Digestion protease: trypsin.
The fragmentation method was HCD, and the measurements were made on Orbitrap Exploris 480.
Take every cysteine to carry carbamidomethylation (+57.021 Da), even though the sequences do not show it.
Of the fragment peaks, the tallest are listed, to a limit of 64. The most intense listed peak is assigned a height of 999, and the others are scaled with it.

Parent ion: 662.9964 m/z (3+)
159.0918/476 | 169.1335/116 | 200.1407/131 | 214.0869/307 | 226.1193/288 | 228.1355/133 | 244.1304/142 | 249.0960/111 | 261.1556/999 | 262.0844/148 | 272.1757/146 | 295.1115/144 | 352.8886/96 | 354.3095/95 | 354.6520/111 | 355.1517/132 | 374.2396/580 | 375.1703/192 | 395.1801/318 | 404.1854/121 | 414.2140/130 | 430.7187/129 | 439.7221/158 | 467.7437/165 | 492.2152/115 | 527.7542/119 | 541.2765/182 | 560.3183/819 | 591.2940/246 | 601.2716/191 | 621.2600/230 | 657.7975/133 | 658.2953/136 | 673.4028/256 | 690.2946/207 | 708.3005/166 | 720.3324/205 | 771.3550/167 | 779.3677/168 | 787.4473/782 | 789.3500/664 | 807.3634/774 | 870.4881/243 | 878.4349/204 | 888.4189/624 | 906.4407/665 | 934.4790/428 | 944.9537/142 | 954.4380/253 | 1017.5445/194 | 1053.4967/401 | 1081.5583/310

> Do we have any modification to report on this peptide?
Yes, this peptide has oxidation on M10.

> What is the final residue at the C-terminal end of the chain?
Lysine [K].

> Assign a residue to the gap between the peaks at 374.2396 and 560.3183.
The interval measures 186.0787 and matches tryptophan (W), residue mass 186.0793.

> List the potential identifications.
VPQHEESVFM(ox)NLWLNK
Confidence in the match: confident

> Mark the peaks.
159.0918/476 [imm(W)] | 169.1335/116 [a2] | 200.1407/131 [int. NL-CO] | 214.0869/307 [none] | 226.1193/288 [int. PQ] | 228.1355/133 [int. NL] | 244.1304/142 [y2-NH3] | 249.0960/111 [none] | 261.1556/999 [y2] | 262.0844/148 [int. M(ox)N] | 272.1757/146 [none] | 295.1115/144 [int. FM(ox)] | 352.8886/96 [none] | 354.3095/95 [none] | 354.6520/111 [none] | 355.1517/132 [none] | 374.2396/580 [y3] | 375.1703/192 [int. M(ox)NL] | 395.1801/318 [b7-H2O^2] | 404.1854/121 [b7^2] | 414.2140/130 [int. NLW] | 430.7187/129 [none] | 439.7221/158 [none] | 467.7437/165 [y7^2] | 492.2152/115 [none] | 527.7542/119 [none] | 541.2765/182 [y8^2] | 560.3183/819 [y4] | 591.2940/246 [b5] | 601.2716/191 [none] | 621.2600/230 [int. PQHEE] | 657.7975/133 [b11^2] | 658.2953/136 [b11^2 iso1] | 673.4028/256 [y5] | 690.2946/207 [none] | 708.3005/166 [none] | 720.3324/205 [b6] | 771.3550/167 [none] | 779.3677/168 [a7] | 787.4473/782 [y6] | 789.3500/664 [b7-H2O] | 807.3634/774 [b7] | 870.4881/243 [y7-CH4SO] | 878.4349/204 [a8] | 888.4189/624 [b8-H2O] | 906.4407/665 [b8] | 934.4790/428 [y7] | 944.9537/142 [none] | 954.4380/253 [none] | 1017.5445/194 [none] | 1053.4967/401 [b9] | 1081.5583/310 [y8]

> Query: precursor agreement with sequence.
The calculated m/z comes out at 662.9963, for an error of +0.2 ppm.

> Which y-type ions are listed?
y2, y3, y4, y5, y6, y7 and y8.